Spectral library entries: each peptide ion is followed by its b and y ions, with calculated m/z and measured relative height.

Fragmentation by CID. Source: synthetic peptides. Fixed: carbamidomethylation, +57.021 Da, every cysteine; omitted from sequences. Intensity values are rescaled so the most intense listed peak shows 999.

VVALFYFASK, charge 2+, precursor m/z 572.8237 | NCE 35
199.144=240 <b2>
234.145=40 <y2>
270.181=180 <b3>
305.182=40 <y3>
383.265=160 <b4>
452.250=90 <y4>
473.755=40 <y8^2>
530.334=140 <b5>
615.314=230 <y5>
693.397=80 <b6>
762.382=549 <y6>
840.465=40 <b7>
875.466=220 <y7>
911.503=70 <b8>
946.503=999 <y8>
998.535=20 <b9>
1045.572=20 <y9>

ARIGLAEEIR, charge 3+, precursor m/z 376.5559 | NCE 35
171.118=40 <b3^2>
175.119=240 <y1>
209.126=40 <y3^2>
228.146=40 <b2>
256.171=180 <b5^2>
273.648=260 <y4^2>
288.203=260 <y2>
291.690=999 <b6^2>
309.166=839 <y5^2>
341.230=30 <b3>
356.211=829 <b7^2>
365.708=110 <y6^2>
394.219=10 <y7^2>
398.251=80 <b4>
417.246=759 <y3>
420.732=300 <b8^2>
450.761=60 <y8^2>
477.274=50 <b9^2>
511.335=589 <b5>
528.812=260 <y9^2>
546.288=799 <y4>
582.372=330 <b6>
617.325=160 <y5>
711.415=30 <b7>

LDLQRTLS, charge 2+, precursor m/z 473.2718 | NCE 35
219.134=40 <y2>
229.118=140 <b2>
302.674=10 <y5^2>
320.182=20 <y3>
342.202=90 <b3>
359.216=200 <y6^2>
364.208=150 <b6^2>
416.730=60 <y7^2>
420.751=999 <b7^2>
604.341=190 <y5>
626.362=110 <b5>
717.425=290 <y6>
727.410=210 <b6>
832.452=60 <y7>
840.494=100 <b7>